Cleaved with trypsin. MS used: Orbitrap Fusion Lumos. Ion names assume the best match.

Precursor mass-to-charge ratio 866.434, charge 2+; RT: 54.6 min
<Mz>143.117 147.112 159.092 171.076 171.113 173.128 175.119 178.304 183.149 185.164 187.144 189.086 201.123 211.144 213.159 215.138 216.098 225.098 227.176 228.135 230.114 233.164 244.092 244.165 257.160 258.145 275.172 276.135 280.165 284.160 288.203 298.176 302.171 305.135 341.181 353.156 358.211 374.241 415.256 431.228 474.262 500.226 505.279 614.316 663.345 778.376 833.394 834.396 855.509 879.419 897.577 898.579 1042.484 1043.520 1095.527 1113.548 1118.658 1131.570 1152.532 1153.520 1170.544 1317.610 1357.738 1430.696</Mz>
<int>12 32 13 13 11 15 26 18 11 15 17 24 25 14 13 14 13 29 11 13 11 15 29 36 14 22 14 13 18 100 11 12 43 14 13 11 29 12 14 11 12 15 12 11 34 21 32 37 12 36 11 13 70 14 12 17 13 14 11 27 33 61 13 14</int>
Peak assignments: nothing assigned
Candidate: no confident match